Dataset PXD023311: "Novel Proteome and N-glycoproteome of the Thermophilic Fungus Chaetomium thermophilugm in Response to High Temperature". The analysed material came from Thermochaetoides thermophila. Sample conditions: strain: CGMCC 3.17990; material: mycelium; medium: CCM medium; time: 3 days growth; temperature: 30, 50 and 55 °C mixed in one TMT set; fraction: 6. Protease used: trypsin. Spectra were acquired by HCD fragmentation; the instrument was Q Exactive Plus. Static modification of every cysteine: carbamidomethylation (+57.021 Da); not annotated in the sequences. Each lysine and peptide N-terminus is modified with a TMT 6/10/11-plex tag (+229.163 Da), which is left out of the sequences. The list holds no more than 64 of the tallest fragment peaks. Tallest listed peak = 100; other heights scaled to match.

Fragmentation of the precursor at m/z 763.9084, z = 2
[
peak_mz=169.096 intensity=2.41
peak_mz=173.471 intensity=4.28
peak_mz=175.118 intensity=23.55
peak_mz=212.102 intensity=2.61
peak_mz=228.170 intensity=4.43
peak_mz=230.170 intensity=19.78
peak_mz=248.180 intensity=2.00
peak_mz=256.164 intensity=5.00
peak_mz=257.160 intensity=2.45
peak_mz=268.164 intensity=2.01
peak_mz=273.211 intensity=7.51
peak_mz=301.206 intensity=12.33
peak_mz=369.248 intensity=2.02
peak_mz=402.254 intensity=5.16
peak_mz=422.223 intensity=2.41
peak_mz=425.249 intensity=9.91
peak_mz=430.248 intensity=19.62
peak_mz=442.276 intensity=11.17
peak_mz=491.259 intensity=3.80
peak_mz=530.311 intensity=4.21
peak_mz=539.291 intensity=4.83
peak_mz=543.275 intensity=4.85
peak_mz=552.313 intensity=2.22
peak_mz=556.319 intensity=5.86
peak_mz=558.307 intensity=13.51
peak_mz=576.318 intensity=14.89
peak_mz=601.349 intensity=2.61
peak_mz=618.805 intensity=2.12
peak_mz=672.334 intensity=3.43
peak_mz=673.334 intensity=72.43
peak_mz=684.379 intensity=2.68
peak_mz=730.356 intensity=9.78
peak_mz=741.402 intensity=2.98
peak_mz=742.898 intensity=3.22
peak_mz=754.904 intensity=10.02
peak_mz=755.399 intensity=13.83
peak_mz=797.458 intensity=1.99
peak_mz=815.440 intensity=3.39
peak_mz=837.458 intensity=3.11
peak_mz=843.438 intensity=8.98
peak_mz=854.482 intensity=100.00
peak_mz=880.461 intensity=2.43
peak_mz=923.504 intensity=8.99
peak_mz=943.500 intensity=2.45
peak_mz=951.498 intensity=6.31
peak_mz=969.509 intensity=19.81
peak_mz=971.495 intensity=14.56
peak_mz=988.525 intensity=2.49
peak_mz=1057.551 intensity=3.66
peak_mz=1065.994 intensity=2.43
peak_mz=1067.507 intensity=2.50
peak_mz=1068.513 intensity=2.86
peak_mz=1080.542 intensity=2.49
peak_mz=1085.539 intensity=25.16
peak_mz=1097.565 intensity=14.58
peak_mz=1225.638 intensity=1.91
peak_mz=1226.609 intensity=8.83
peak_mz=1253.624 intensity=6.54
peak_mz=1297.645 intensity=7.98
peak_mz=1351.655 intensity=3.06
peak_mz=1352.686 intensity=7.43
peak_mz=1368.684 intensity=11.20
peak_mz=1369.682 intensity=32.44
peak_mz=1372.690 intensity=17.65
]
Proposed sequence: AEQN[+0.9840]GLQNPAVR, probability 0.99
Mods: deamidation on N4
Molecular formula: C61[13C]4H108N19[15N]O22
Monoisotopic mass: 1525.8052 Da
Bond coverage: 10 of 11
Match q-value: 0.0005
Protein: Myb-like domain-containing protein (CTHT_0006120, G0RYB7)
Taxon: Chaetomium thermophilum
Precursor neutral mass: 1525.802 Da
Residues whose order the peaks leave open: P9-A10
Explained peaks: 854.482 [y8], 673.334 [b4], 1085.539 [b8], 175.118 [y1], 969.509 [y9], 230.170 [cleaved tag], 430.248 [b2], 1097.565 [y10], 971.495 [b7], 755.399 [parent-NH3(2+)], 558.307 [b3], 301.206 [b1], 442.276 [y4], 754.904 [parent-H2O(2+)], 425.249 [y4-NH3], 730.356 [b5], 843.438 [b6], 1226.609 [y11], 273.211 [a1], 1352.686 [b11], 1253.624 [b10], 556.319 [y5], 402.254 [a2], 539.291 [y5-NH3], 530.311 [a3], 1057.551 [a8], 815.440 [a6], 837.458 [y8-NH3], 1068.513 [b8-NH3], 684.379 [y6], 212.102 [int. NP], 1080.542 [y10-NH3], 943.500 [a7], 257.160 [y2-NH3], 169.096 [int. PA], 268.164 [int. PAV], 797.458 [y7], 1225.638 [a10]